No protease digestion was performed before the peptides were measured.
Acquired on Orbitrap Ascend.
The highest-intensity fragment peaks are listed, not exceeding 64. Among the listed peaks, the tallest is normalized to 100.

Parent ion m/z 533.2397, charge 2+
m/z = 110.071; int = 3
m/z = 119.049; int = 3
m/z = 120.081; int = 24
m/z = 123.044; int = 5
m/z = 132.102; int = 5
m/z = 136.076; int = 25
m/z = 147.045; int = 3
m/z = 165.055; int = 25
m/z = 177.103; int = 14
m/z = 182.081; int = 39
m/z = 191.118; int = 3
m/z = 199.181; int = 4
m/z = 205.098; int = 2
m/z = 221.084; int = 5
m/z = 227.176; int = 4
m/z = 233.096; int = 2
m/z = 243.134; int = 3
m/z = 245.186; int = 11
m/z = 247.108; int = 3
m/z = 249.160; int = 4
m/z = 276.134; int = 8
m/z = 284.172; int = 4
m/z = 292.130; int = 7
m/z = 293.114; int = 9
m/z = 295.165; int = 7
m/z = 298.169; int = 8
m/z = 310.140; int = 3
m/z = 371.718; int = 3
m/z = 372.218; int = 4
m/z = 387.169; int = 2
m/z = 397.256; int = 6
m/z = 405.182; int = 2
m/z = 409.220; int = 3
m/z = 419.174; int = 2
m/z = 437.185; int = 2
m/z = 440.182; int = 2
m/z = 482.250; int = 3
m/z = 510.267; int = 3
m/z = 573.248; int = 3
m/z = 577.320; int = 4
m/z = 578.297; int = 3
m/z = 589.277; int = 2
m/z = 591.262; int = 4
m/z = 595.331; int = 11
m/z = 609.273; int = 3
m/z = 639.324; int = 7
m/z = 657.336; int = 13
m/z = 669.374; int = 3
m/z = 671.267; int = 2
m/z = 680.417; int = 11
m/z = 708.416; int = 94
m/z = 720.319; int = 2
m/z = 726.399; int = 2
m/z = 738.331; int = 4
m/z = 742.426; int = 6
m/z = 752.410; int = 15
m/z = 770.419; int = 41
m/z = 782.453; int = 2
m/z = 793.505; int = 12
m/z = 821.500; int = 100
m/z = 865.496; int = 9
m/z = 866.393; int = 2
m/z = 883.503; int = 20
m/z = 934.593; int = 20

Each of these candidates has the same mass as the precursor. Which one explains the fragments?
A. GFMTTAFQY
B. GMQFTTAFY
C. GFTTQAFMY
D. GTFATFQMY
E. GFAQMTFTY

A, which is GFMTTAFQY. Totals of matched b and y ions: 5 for A, 1 for B, 2 for C, 1 for D and 3 for E.

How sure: very strong, 99%
Peaks accounted for: 182.081 [y1] | 310.140 [y2] | 205.098 [b2] | 437.185 [b4] | 609.273 [b6] | 292.130 [y2-H2O] | 293.114 [y2-NH3] | 440.182 [y3-NH3] | 419.174 [b4-H2O] | 591.262 [b6-H2O] | 738.331 [b7-H2O] | 866.393 [b8-H2O] | 177.103 [a2] | 405.182 [internal MTTA] | 120.081 [Imm-F] | 136.076 [Imm-Y]